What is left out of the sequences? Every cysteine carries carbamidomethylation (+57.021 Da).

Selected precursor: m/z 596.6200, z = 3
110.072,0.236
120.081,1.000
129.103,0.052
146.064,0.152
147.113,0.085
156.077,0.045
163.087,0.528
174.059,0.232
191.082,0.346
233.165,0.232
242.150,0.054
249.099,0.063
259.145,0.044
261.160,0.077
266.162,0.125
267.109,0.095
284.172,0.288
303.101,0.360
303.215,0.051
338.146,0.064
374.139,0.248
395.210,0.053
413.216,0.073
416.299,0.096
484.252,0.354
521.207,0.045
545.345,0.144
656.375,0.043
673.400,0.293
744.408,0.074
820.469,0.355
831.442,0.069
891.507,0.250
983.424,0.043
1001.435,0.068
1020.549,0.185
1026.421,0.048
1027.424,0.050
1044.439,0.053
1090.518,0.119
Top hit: [Carbamyl]-FLQEHGSDSFLAEHK (almost certain, 99%)
PTMs: carbamylation on the N-terminus; Elemental formula: C79H114N22O26; Theoretical neutral mass: 1786.8275 Da; Explained intensity: 60%; Bond coverage: 8 of 14; Protein's organism: Homo sapiens; Neutral mass: 1786.838 Da; Residues the ladder does not order: L2-H5, G6-D8, F10-L11
Peak identities:
110.072,0.236 "immonium H"
120.081,1.000 "immonium F"
129.103,0.052 "y1-H2O"
146.064,0.152 "?"
147.113,0.085 "y1"
156.077,0.045 "?"
163.087,0.528 "a1"
174.059,0.232 "?"
191.082,0.346 "b1"
233.165,0.232 "int(FL-CO)"
242.150,0.054 "int(LQ)"
249.099,0.063 "int(EH-H2O)"
259.145,0.044 "?"
261.160,0.077 "int(FL)"
266.162,0.125 "y2-H2O"
267.109,0.095 "int(EH)"
284.172,0.288 "y2"
303.101,0.360 "?"
303.215,0.051 "?"
338.146,0.064 "int(AEH)"
374.139,0.248 "?"
395.210,0.053 "?"
413.216,0.073 "y3"
416.299,0.096 "?"
484.252,0.354 "y4"
521.207,0.045 "?"
545.345,0.144 "?"
656.375,0.043 "?"
673.400,0.293 "?"
744.408,0.074 "y6"
820.469,0.355 "?"
831.442,0.069 "y7"
891.507,0.250 "?"
983.424,0.043 "?"
1001.435,0.068 "?"
1020.549,0.185 "?"
1026.421,0.048 "b9-H2O"
1027.424,0.050 "b9-H2O isotope"
1044.439,0.053 "b9"
1090.518,0.119 "y10"

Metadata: Sample origin: Homo sapiens. Conditions of this sample: strain: HEK293T; material: cells; method: Q Exactive, data-dependent MS/MS. The protease used was trypsin. Fragmentation was done with HCD.